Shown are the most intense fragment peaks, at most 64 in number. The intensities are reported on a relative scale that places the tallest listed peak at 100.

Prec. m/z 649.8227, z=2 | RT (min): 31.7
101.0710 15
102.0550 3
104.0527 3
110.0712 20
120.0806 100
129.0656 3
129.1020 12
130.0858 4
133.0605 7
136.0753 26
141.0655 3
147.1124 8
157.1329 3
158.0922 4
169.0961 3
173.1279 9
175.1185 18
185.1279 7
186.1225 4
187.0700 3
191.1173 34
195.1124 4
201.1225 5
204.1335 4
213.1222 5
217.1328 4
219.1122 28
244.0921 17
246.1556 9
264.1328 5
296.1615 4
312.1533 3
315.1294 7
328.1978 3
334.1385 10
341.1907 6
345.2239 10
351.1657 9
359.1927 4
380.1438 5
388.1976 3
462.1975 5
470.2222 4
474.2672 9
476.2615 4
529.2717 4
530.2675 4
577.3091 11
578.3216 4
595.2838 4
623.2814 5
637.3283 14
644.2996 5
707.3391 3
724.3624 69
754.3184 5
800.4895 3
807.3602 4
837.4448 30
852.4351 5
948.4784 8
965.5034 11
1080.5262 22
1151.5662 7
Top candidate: FADQLSYEVAR, very strong
PTMs: none; Calculated monoisotopic mass: 1297.6303 Da; Error: +0.4 ppm; Cleavages seen: 10 of 10; Precursor neutral mass: 1297.631 Da
Peak assignments: 101.0710 imm(Q), 102.0550 imm(E), 120.0806 imm(F), 136.0753 imm(Y), 158.0922 y1-17, 173.1279 LS-28 internal, 175.1185 y1, 187.0700 AD internal, 191.1173 a2, 201.1225 LS internal, 219.1122 b2, 244.0921 DQ internal, 246.1556 y2, 315.1294 ADQ internal, 328.1978 y3-17, 334.1385 b3, 345.2239 y3, 380.1438 SYE internal, 462.1975 b4, 474.2672 y4, 637.3283 y5, 644.2996 b6-18, 707.3391 y6-17, 724.3624 y6, 807.3602 b7-18, 837.4448 y7, 948.4784 y8-17, 965.5034 y8, 1080.5262 y9, 1151.5662 y10

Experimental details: Species sampled: Homo sapiens. Experimental condition: run type: fraction series; strain: MHCC97H; material: cells; health: hepatocellular carcinoma; method: Q Exactive, data-dependent LC-MS/MS. Fragmented using HCD.